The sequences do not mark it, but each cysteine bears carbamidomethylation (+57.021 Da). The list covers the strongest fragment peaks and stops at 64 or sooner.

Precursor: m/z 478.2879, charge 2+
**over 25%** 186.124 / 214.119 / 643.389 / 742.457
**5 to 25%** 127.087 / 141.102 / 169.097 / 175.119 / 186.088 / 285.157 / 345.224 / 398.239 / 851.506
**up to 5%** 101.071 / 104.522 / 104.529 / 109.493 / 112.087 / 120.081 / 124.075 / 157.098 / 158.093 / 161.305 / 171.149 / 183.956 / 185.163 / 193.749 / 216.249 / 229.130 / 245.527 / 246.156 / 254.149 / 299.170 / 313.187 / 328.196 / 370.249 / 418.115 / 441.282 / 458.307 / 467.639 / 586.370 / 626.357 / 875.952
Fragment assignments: 175.119 (y1); 246.156 (y2); 345.224 (y3); 458.307 (y4); 586.370 (y5); 643.389 (y6); 742.457 (y7); 214.119 (b2); 313.187 (b3); 158.093 (y1-NH3); 229.130 (y2-NH3); 328.196 (y3-NH3); 441.282 (y4-NH3); 626.357 (y6-NH3); 186.124 (a2); 157.098 (internal VG); 186.088 (internal GQ); 285.157 (internal VGQ); 299.170 (internal GQI); 398.239 (internal VGQI); 101.071 (immonium Q); 112.087 (immonium R-NH3)
Ranked matches: {"NVVGQIVAR": "very high"}
PTMs: none | Molecular formula: C41H74N14O12 | Theoretical neutral mass: 954.5611 Da | Precursor error: +0.2 ppm | Intensity explained: 75% | Cleavages seen: 7 of 8 | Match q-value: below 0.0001 | Species: Bordetella bronchiseptica | Order not fixed by the main ion series: N1-V2

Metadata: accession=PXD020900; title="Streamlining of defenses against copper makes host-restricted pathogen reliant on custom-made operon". Species: Bordetella bronchiseptica. Sample details: material: cells; medium: Stainer-Scholte medium. Cleavage enzyme: trypsin. Tandem mass spectra were obtained on Q Exactive.